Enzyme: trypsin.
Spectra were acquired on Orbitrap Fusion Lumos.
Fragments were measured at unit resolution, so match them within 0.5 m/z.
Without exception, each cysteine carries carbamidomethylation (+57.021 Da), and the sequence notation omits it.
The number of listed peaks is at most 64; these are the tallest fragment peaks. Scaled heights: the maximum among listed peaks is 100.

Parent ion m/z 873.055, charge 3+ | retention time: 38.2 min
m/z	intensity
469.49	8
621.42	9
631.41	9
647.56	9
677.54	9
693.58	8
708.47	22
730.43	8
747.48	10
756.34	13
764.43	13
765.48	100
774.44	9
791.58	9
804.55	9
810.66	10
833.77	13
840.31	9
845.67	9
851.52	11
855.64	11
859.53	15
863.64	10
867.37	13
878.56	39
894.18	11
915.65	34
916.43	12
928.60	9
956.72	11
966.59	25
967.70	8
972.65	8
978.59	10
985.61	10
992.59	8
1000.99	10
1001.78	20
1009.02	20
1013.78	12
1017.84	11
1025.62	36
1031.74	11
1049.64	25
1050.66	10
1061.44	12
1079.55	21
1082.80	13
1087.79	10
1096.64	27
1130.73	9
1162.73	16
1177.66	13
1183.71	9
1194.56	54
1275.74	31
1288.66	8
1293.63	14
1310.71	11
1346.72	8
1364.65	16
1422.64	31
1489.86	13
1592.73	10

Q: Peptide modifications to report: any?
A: No, nothing to report.

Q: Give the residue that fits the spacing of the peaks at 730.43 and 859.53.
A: The difference is 129.10, which corresponds to glutamate (E), residue mass 129.04.

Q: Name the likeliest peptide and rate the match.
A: VEPGDTMEGYDIDVAFLGSCTNAR
Estimated confidence: 99%

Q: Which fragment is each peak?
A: y5 = 621.42, y6 = 708.47, y7 = 765.48, y8 = 878.56, y9 = 1025.62, y10 = 1096.64, y12 = 1310.71, y15++ = 851.52, b7 = 730.43, b8 = 859.53, b10 = 1079.55, b11 = 1194.56, b13 = 1422.64, b15 = 1592.73, y7-H2O = 747.48, y11-H2O or b22-H2O++ = 1177.66, precursor-H2O+++ = 867.37

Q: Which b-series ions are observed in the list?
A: b7, b8, b10, b11, b13 and b15.

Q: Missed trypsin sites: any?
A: Missed sites: 0.

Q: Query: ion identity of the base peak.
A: The annotation at m/z 765.48 is y7, which stands for the last 7 residues (GSCTNAR), charge 1+.

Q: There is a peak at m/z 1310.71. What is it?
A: The annotation at m/z 1310.71 is y12, which stands for the last 12 residues (DVAFLGSCTNAR), charge 1+.